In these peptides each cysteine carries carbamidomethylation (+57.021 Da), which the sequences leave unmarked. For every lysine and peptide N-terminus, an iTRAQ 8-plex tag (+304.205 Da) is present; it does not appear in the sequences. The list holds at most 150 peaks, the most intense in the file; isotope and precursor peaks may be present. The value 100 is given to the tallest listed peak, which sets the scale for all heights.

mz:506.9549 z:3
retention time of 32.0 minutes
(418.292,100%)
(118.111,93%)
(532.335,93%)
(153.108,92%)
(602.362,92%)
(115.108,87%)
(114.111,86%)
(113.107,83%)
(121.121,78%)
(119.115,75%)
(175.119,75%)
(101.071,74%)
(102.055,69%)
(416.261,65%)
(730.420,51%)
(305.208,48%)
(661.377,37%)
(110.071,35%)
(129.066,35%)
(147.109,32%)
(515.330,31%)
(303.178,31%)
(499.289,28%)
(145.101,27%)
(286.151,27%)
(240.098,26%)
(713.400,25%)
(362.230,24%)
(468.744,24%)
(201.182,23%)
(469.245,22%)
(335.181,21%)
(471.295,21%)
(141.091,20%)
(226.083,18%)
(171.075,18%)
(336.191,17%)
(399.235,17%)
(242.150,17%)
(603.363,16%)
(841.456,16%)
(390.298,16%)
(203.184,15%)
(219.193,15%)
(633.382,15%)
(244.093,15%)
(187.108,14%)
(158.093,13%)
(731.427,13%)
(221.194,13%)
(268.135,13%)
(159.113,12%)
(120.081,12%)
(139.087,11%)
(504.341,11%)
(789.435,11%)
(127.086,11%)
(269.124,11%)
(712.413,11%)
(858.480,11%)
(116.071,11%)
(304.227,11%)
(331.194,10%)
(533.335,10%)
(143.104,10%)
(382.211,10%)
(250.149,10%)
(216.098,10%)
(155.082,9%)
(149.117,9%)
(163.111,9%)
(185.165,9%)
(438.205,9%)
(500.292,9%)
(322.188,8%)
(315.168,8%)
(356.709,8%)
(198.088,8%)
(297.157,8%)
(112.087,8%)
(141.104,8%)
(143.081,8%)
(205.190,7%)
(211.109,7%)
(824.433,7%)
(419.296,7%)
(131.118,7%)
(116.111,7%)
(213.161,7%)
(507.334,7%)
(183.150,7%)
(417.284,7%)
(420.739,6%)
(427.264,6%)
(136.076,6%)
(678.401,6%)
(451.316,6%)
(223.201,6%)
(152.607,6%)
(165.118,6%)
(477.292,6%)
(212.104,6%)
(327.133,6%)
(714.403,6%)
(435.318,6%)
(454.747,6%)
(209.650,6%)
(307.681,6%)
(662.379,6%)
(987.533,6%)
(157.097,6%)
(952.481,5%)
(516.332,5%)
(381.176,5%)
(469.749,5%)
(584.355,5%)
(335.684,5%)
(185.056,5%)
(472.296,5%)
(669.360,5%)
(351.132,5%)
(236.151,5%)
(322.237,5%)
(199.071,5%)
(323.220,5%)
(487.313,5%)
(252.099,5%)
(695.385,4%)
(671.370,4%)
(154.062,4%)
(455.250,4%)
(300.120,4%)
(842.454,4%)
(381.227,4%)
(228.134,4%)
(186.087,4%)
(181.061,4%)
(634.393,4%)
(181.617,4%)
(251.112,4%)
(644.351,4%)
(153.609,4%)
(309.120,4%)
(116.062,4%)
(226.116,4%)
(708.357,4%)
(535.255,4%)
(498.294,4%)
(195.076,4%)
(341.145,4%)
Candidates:
#1 LNEQQSVLQR [almost certain, 99%]
PTMs: only the fixed ones
Molecular formula: C57[13C]7H111N20[15N]O21
Mass error: -2.6 ppm
Explained intensity: 61%
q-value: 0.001
Source protein: Structural maintenance of chromosomes protein (SMC1A, A0A452DY79)
Protein positions: 965-974
Organism: Capra hircus
Neutral mass: 1517.843 Da
Stretches of unproven order: none
Identified fragments: y1 +R = 175.119, y2 +Q = 303.178, y3 +L = 416.261, y4 +V = 515.330, y5 +S = 602.362, y6 +Q = 730.420, y7 +Q = 858.480, b1 +L = 418.292, b2 +N = 532.335, b3 +E = 661.377, b4 +Q = 789.435, y1-NH3 = 158.093, y2-NH3 = 286.151, y3-NH3 = 399.235, y5-H2O = 584.355, y6-H2O = 712.413, y6-NH3 = 713.400, y6-H2O++ = 356.709, y7-NH3 = 841.456, y7-H2O++ = 420.739, b3-NH3 = 644.351, a1 = 390.298, a2 = 504.341, a3 = 633.382, internal-SV-CO = 159.113, internal-VL-CO = 185.165, internal-SV = 187.108, internal-QS-H2O = 198.088, internal-VL = 213.161, internal-QS = 216.098, internal-NE-H2O = 226.083, internal-LQ = 242.150, internal-NE = 244.093, internal-QSV-H2O = 297.157, internal-QSV = 315.168, Imm-Q = 101.071, Imm-E = 102.055, Imm-R-NH3 = 112.087, reporter = 113.107, reporter = 114.111, reporter = 115.108, reporter = 116.111, reporter = 118.111, reporter = 119.115, reporter = 121.121, b1 isotope = 419.296, y4 isotope = 516.332, b2 isotope = 533.335, y5 isotope = 603.363, b3 isotope = 662.379, y6-NH3 isotope = 714.403, y6 isotope = 731.427, y7-NH3 isotope = 842.454

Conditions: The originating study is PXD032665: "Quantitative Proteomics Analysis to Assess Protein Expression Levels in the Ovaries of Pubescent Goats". This one is from Capra hircus. The study compares ovarian protein abundance between prepubertal and pubertal goats of an indigenous breed to find proteins linked to puberty onset. Left ovaries from three prepubertal and three pubertal goats were labelled with iTRAQ, pooled and analysed together by LC-MS/MS. Protease for the digest: trypsin. What were the spectra measured on? Q Exactive HF.